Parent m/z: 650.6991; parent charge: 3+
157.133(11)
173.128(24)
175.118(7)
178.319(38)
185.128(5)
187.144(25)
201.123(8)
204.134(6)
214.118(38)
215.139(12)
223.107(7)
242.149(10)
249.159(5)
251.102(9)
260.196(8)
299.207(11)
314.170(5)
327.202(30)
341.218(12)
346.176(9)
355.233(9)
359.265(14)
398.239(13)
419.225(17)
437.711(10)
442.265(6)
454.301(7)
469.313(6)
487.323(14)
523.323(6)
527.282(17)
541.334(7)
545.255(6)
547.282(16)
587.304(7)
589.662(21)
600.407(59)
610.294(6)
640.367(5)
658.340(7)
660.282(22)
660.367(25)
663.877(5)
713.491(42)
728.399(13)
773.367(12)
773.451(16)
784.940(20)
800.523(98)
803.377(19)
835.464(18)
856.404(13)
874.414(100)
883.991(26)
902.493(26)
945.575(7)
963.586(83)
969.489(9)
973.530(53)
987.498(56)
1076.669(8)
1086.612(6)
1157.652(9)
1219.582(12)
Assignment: TLDKESEAIYSIIQVIK
Confidence: high, 99%
Modified residues: none
Formula: C88H148N20O29
Calculated monoisotopic mass: 1949.0721 Da
Precursor error: +1.7 ppm
Bonds covered: 12 of 16
Order not fixed by the main ion series: T1-L2, D3-E5, S6-E7
Matched peaks:
157.133(11) = AI-CO internal
173.128(24) = SI-CO internal
175.118(7) = ?
178.319(38) = ?
185.128(5) = AI internal
187.144(25) = a2
201.123(8) = SI internal
204.134(6) = ?
214.118(38) = ?
215.139(12) = b2
223.107(7) = YS-CO internal
242.149(10) = IQ internal
249.159(5) = ?
251.102(9) = YS internal
260.196(8) = y2
299.207(11) = ?
314.170(5) = EAI internal
327.202(30) = ?
341.218(12) = IQV internal
346.176(9) = ?
355.233(9) = IIQ internal
359.265(14) = y3
398.239(13) = ?
419.225(17) = ?
437.711(10) = b8++
442.265(6) = SIIQ internal
454.301(7) = IIQV internal
469.313(6) = y4-H2O
487.323(14) = y4
523.323(6) = ?
527.282(17) = ?
541.334(7) = ?
545.255(6) = ?
547.282(16) = ?
587.304(7) = b5
589.662(21) = ?
600.407(59) = y5
610.294(6) = b11-H2O++
640.367(5) = ?
658.340(7) = ?
660.282(22) = ?
660.367(25) = ?
663.877(5) = ?
713.491(42) = y6
728.399(13) = ?
773.367(12) = ?
773.451(16) = ?
784.940(20) = ?
800.523(98) = y7
803.377(19) = b7
835.464(18) = ?
856.404(13) = b8-H2O
874.414(100) = b8
883.991(26) = ?
902.493(26) = b16++
945.575(7) = y8-H2O
963.586(83) = y8
969.489(9) = b9-H2O
973.530(53) = ?
987.498(56) = b9
1076.669(8) = y9
1086.612(6) = ?
1157.652(9) = ?
1219.582(12) = b11-H2O

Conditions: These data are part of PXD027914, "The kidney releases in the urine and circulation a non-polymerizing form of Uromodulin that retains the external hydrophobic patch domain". The sample: organism: Homo sapiens; method: Orbitrap Fusion Lumos, trypsin digest, EThcD. Proteolysis: trypsin. Ion dissociation was performed by HCD.